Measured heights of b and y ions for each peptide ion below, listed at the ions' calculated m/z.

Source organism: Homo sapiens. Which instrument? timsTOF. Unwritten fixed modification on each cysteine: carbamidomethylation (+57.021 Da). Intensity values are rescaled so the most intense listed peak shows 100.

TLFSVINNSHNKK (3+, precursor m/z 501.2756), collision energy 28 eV
215.14 : 41 b2
389.25 : 43 y3
421.22 : 50 y7++
449.24 : 22 b4
477.76 : 100 y8++
527.29 : 51 y9++
570.81 : 60 y10++
613.34 : 53 y5
644.34 : 32 y11++
727.38 : 30 y6
775.43 : 24 b7
841.43 : 34 y7
954.51 : 39 y8
1053.58 : 27 y9

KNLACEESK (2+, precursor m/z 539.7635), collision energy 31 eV
234.14 : 100 y2
427.27 : 88 b4
492.23 : 13 y4
652.26 : 37 y5
723.30 : 96 y6
836.38 : 56 y7
950.42 : 56 y8

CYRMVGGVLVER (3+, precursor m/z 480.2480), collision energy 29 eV
304.16 : 4 y2
403.23 : 8 y3
516.31 : 12 y4
615.38 : 11 y5
672.40 : 7 y6
710.31 : 4 b5
729.43 : 100 y7
828.49 : 18 y8

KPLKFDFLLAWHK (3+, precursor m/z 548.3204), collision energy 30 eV
271.15 : 94 y4++
284.17 : 100 y2
339.24 : 74 b3
438.75 : 94 b7++
541.29 : 57 y4
654.37 : 81 y5
729.43 : 38 b6
757.93 : 36 y12++
876.50 : 25 b7
914.52 : 90 y7
989.58 : 70 b8

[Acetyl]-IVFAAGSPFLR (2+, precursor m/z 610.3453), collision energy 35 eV
175.12 : 42 y1
288.20 : 13 y2
544.31 : 44 b5
601.33 : 10 b6
619.36 : 17 y5
676.38 : 40 y6
747.41 : 100 y7
818.45 : 20 y8
932.49 : 31 b9
1045.57 : 22 b10
1064.59 : 9 y10

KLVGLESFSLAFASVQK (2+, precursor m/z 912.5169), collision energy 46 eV
341.25 : 60 b3
374.24 : 57 y3
461.27 : 79 y4
511.36 : 67 b5
532.31 : 71 y5
640.40 : 49 b6
679.38 : 94 y6
727.43 : 100 b7
750.41 : 67 y7
950.53 : 58 y9
961.54 : 45 b9
1074.62 : 71 b10
1097.60 : 60 y10
1145.66 : 24 b11
1313.67 : 76 y12
1483.78 : 97 y14

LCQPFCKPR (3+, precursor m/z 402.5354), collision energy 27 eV
272.17 : 48 y2
354.19 : 45 y5++
400.27 : 60 y3
402.18 : 59 b3
402.71 : 100 y6++
560.30 : 87 y4
707.37 : 69 y5
804.42 : 53 y6

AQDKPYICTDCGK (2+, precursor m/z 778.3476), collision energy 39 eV
315.13 : 70 b3
364.16 : 95 y3
443.22 : 52 b4
479.19 : 21 y4
580.24 : 39 y5
703.34 : 53 b6
740.27 : 29 y6
1016.42 : 100 y8
1113.47 : 58 y9
1192.53 : 41 b10

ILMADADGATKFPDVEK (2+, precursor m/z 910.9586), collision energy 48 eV
358.22 : 57 b3
429.25 : 100 b4
490.25 : 65 y4
587.30 : 23 y5
730.34 : 49 b7
734.37 : 62 y6
963.51 : 49 y8
1091.57 : 57 y10
1234.61 : 9 b12
1331.67 : 96 b13
1392.66 : 69 y13

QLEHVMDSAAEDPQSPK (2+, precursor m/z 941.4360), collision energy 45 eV
244.17 : 35 y2
371.19 : 35 b3
508.25 : 27 b4
556.31 : 100 y5
607.32 : 18 b5
671.34 : 21 y6
738.36 : 48 b6
871.42 : 19 y8
940.42 : 11 b8
942.45 : 33 y9
1275.55 : 12 y12
1326.56 : 38 b12

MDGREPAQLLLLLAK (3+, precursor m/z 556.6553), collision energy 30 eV
295.12 : 100 b5++
444.32 : 50 y4
460.20 : 75 b4
557.40 : 34 y5
589.24 : 59 b5
670.49 : 37 y6
711.45 : 32 y13++
757.33 : 48 b7
768.96 : 40 y14++
783.57 : 23 y7
885.39 : 17 b8
998.47 : 37 b9
1111.56 : 26 b10

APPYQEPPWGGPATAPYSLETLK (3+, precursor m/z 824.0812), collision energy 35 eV
302.19 : 65 y5++
475.76 : 62 y8++
557.27 : 77 b5
561.81 : 93 y10++
645.85 : 89 y12++
686.31 : 100 b6
690.40 : 86 y6
783.37 : 67 b7
844.44 : 51 y16++
892.96 : 59 y17++
950.52 : 76 y8
957.49 : 82 y18++
1021.56 : 43 y9
1122.60 : 36 y10
1180.54 : 9 b11
1449.68 : 43 b14

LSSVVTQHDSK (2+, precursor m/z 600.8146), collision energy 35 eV
201.12 : 3 b2
234.14 : 15 y2
288.16 : 9 b3
349.17 : 16 y3
387.22 : 11 b4
486.23 : 47 y4
486.29 : 2 b5
587.34 : 4 b6
614.29 : 29 y5
715.34 : 100 y6
715.40 : 3 b7
814.41 : 94 y7
852.46 : 5 b8
913.47 : 25 y8
967.48 : 5 b9
1000.51 : 41 y9
1054.52 : 7 b10
1087.54 : 23 y10